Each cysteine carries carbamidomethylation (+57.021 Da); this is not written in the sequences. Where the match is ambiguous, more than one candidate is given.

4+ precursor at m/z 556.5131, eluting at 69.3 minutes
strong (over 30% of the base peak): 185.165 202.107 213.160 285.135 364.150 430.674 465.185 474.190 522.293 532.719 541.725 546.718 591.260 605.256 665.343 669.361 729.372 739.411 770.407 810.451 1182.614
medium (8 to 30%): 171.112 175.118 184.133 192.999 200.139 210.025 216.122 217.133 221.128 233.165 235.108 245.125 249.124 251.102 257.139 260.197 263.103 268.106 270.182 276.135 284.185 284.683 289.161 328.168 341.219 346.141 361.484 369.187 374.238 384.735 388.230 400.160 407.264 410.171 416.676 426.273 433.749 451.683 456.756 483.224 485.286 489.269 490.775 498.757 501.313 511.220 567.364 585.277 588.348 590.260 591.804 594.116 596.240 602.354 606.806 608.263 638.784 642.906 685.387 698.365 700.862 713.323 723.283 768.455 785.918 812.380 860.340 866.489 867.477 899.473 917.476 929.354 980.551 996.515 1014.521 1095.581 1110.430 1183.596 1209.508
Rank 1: FHDHADHSYVPFTFDFIK - secure, 99%
Formula: C107H139N25O28
Calculated monoisotopic mass: 2222.0221 Da
Precursor error: +0.5 ppm
Matched intensity: 40%
Bonds covered: 14 of 17
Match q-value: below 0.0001
Source protein: Hypoxanthine phosphoribosyltransferase (Esi_0002_0301, D7FQD8)
Organism: Ectocarpus siliculosus
Residues whose order the peaks leave open: F1-H2, H4-A5, I17-K18
Assignments: 257.139 -> a2, 260.197 -> y2, 285.135 -> b2, 346.141 -> TFD-H2O internal, 364.150 -> TFD internal, 400.160 -> b3, 407.264 -> y3, 410.171 -> FDF internal, 430.674 -> b7 2+, 465.185 -> b8-H2O 2+, 474.190 -> b8 2+, 498.757 -> y8-H2O 2+, 511.220 -> FTFD internal, 522.293 -> y4, 546.718 -> b9-H2O 2+, 605.256 -> b10 2+, 608.263 -> b5, 669.361 -> y5, 723.283 -> b6, 770.407 -> y6, 860.340 -> b7, 899.473 -> y7-H2O, 917.476 -> y7, 929.354 -> b8-H2O, 996.515 -> y8-H2O, 1014.521 -> y8, 1095.581 -> y9-H2O, 1110.430 -> b9, 1209.508 -> b10

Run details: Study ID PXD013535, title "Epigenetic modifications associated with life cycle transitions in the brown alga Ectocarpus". The sample was sourced from Ectocarpus siliculosus. Recorded for this sample: strain: Ec32; material: histones from isolated nuclei; extract: acid-extracted histones, SDS-PAGE gel band, protease digest. Proteolysis: trypsin. Mass spectrometer: Q Exactive HF-X. Fragmentation method: HCD.